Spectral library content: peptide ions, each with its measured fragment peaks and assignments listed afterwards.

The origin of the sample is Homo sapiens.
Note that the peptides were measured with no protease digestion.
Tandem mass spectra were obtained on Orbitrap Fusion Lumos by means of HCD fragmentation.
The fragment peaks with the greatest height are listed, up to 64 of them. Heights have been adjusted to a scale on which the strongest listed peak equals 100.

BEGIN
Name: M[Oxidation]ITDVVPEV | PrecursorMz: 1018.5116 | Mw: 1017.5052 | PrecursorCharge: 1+
idx;m/z (Th);RelativeIntensity;ion
1;112.050;7;
2;113.124;4;
3;119.589;4;
4;124.039;4;
5;126.462;4;
6;129.102;6;
7;136.062;8;
8;136.075;14;
9;138.055;6;
10;144.732;5;
11;149.513;6;
12;152.056;9;
13;178.218;21;
14;185.078;7;
15;197.128;6;b2-CH4SO+
16;199.108;9;
17;216.136;6;
18;227.103;14;
19;228.134;9;
20;233.131;38;a2+
21;247.111;17;
22;261.126;50;b2+
23;272.026;6;
24;308.140;12;
25;316.150;27;internal TDV
26;336.134;26;
27;336.256;11;
28;344.181;30;y3+
29;346.179;9;
30;359.931;8;
31;362.174;19;b3+
32;370.760;6;
33;413.203;11;b4-CH4SO+
34;415.219;9;internal TDVV
35;443.250;11;y4+
36;459.191;18;b4-H2O+
37;463.185;32;
38;474.243;27;
39;477.201;100;b4+
40;484.230;7;
41;509.233;9;
42;512.271;21;b5-CH4SO+
43;535.268;20;
44;548.275;47;a5+
45;558.259;19;b5-H2O+
46;562.255;26;
47;576.270;78;b5+
48;611.339;18;b6-CH4SO+
49;621.550;8;
50;647.339;11;
51;901.167;8;
52;905.488;13;
53;982.658;9;
54;1000.674;7;
END
Estimated probability: 0.99

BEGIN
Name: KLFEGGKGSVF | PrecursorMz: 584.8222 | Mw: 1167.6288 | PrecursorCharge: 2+
idx;m/z (Th);RelativeIntensity;ion
1;110.071;3;
2;120.081;11;imm(F)
3;127.086;3;
4;129.102;40;
5;136.076;8;
6;155.081;4;
7;165.055;3;
8;166.053;4;
9;166.086;7;y1+
10;168.139;5;
11;171.076;5;
12;173.128;3;
13;178.217;3;
14;182.081;6;
15;184.170;6;
16;197.165;4;
17;202.108;5;
18;216.123;5;
19;226.119;10;
20;242.186;6;b2+
21;246.134;4;
22;283.140;3;
23;284.185;17;
24;368.194;3;
25;385.269;7;
26;389.255;3;b3+
27;396.188;11;
28;414.234;16;
29;453.210;4;
30;454.196;3;
31;458.272;4;
32;471.260;3;
33;477.319;3;
34;479.280;3;
35;479.780;4;
36;485.285;7;
37;486.267;20;
38;488.285;16;
39;493.277;3;b10-H2O++
40;502.283;6;b10++
41;556.285;3;
42;557.341;100;
43;566.295;3;
44;568.319;4;
45;575.816;3;prec-H2O++
46;615.311;3;b6-NH3+
47;651.352;8;y7+
48;687.372;3;
49;734.382;2;
50;744.367;2;
51;747.922;6;
52;760.435;3;b7+
53;762.377;9;y8-H2O+
54;775.297;3;
55;780.387;8;y8+
56;790.471;3;
57;804.467;3;
58;868.501;2;
59;875.463;3;
60;888.384;6;
61;904.494;4;b9+
62;927.457;21;y9+
63;1003.557;3;b10+
64;1040.541;12;y10+
END
Estimated probability: 0.99

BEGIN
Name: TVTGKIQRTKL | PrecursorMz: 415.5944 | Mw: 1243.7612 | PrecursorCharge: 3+
idx;m/z (Th);RelativeIntensity;ion
1;110.071;9;
2;120.081;8;
3;128.107;4;
4;129.102;62;
5;130.086;4;
6;136.076;12;
7;147.113;6;
8;155.118;3;
9;159.077;3;internal TG
10;173.128;100;a2+
11;175.119;3;
12;185.092;10;
13;186.124;12;internal GK
14;197.128;3;
15;201.123;14;b2+
16;260.196;6;y2+
17;283.177;3;
18;287.172;6;internal TGK
19;324.695;5;
20;344.977;17;
21;372.537;5;
22;372.871;7;
23;378.248;3;
24;393.874;5;
25;398.287;3;
26;400.254;8;internal TGKI
27;401.239;3;
28;406.758;5;
29;409.591;3;prec-H2O+++
30;421.723;3;
31;443.795;11;y7++
32;448.279;3;
33;457.282;19;
34;466.288;10;
35;472.306;15;y8++
36;497.356;6;
37;500.819;3;
38;503.251;4;
39;506.816;3;
40;513.824;7;y9-H2O++
41;514.313;13;y9-NH3++
42;517.349;5;y4+
43;522.830;68;y9++
44;525.780;3;
45;526.280;3;
46;528.321;3;
47;533.283;3;
48;548.870;4;
49;557.840;4;
50;558.322;3;
51;558.820;4;
52;563.360;3;y10-H2O++
53;572.365;5;y10++
54;572.869;8;
55;596.426;4;
56;618.372;5;
57;627.394;13;y5-H2O+
58;645.405;31;y5+
59;648.383;11;
60;728.397;4;
61;758.489;42;y6+
62;785.463;3;
63;886.586;4;y7+
64;943.604;3;y8+
END
Estimated probability: 0.99